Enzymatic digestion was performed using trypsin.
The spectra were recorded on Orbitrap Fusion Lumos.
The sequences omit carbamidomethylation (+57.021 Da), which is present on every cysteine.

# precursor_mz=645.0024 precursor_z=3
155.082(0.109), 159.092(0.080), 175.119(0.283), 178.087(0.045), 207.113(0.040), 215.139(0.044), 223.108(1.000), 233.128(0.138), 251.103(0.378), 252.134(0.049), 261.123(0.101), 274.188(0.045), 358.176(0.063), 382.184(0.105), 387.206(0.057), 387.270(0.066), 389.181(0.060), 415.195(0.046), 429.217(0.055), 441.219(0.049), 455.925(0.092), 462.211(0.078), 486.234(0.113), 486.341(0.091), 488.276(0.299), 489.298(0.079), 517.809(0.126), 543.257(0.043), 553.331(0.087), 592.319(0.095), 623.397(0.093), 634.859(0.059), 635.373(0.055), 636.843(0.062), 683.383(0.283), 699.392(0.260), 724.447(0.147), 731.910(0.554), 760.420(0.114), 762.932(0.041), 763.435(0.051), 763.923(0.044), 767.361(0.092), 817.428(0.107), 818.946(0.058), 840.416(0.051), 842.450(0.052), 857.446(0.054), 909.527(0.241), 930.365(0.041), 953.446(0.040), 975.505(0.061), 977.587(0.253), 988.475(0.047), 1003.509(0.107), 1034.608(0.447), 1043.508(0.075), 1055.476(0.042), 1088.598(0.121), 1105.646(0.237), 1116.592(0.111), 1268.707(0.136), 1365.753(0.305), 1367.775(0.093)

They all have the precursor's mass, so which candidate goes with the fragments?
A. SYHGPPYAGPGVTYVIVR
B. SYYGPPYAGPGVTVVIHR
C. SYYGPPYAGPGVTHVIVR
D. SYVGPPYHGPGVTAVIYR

Candidate C. Number of matched b and y ions: 5 for A, 16 for B, 19 for C and 5 for D.

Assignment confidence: very strong
Fragment matches: internal GP at 155.082; y(1) at 175.119; a(2) at 223.108; internal PY-CO at 233.128; b(2) at 251.103; internal GPP at 252.134; internal PY at 261.123; y(2) at 274.188; internal PPY at 358.176; y(3) at 387.270; internal PYAG at 389.181; internal YGPP at 415.195; internal PPYAG at 486.234; y(4) at 486.341; y(9)++ at 489.298; y(10)++ at 517.809; internal PYAGPG at 543.257; y(11)++ at 553.331; y(5) at 623.397; y(12)++ at 634.859; y(13)++ at 683.383; y(6) at 724.447; y(14)++ at 731.910; y(15)++ at 760.420; y(9) at 977.587; y(10) at 1034.608; y(11) at 1105.646; y(12) at 1268.707; y(13) at 1365.753